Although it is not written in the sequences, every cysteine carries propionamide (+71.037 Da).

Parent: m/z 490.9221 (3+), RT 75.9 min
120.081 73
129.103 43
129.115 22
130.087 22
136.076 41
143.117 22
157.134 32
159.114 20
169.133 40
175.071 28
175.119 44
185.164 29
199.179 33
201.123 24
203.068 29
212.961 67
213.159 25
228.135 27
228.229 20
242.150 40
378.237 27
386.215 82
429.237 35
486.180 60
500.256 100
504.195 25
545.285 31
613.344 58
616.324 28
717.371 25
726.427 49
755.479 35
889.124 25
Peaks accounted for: 175.119 (y1 +R), 386.215 (y3 +PN), 500.256 (y4 +N), 613.344 (y5 +L), 726.427 (y6 +L), 203.068 (b2 +SD), 504.195 (b5 +DSV), 486.180 (b5-H2O), 175.071 (a2), 129.115 (Imm-R)
Likeliest peptide: SDDSVIQLLNPNR
Posterior probability: 0.99
Modified residues: none
Chemical formula: C61H103N19O23
Intensity explained: 39%
Bond coverage: 7 of 12
Protein match: Cell adhesion molecule 1 (CADM1, A0AAA9SW30)
Precursor neutral mass: 1469.744 Da
Order taken from the database: S1-D2, D3-V5, I6-Q7, P11-N12

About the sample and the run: The analysed material came from Bos taurus. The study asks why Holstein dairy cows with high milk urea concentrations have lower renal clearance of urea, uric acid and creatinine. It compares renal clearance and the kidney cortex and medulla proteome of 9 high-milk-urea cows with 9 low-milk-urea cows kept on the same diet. Experimental condition: strain: German Holstein; material: kidney cortex and medulla; medium: total mixed ration, 15% crude protein. Proteolysis: trypsin. Recorded on Q Exactive HF.